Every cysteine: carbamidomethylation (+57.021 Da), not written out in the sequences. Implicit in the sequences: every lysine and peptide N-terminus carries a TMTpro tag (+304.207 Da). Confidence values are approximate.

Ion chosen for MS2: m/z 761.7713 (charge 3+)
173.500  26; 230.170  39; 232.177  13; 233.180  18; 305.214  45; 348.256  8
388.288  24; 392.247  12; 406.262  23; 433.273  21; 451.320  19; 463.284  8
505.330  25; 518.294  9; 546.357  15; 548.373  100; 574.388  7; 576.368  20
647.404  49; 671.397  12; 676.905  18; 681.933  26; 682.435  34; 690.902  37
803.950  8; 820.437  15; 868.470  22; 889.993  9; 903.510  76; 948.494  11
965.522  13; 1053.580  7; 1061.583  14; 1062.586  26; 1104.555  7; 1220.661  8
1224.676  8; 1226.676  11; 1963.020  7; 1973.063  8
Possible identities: {"TVGEEQKPEEPK": "firm"}
Modified residues: only the fixed ones
Molecular formula: C82[13C]21H170N18[15N]6O32
Theoretical neutral mass: 2282.2940 Da
Precursor mass error: -0.8 ppm
Matched intensity: 45%
Backbone bonds with an ion: 8 of 11
Protein's organism: Rattus norvegicus
Residues the ladder does not order: G3-E5, P8-E9
Fragment annotation: 548.373 (y2) | 903.510 (y5) | 305.214 (tag ion) | 690.902 (b7 2+) | 505.330 (b2) | 406.262 (b1) | 868.470 (b10 2+) | 451.320 (y1) | 820.437 (b5) | 948.494 (b6) | 889.993 (y10 2+) | 803.950 (b9 2+)

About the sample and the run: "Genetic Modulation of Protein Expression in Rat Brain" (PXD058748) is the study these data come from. Derived from Rattus norvegicus. Recorded for this sample: material: whole brain. The protease here was trypsin. Run on Orbitrap Fusion, fragmented with HCD.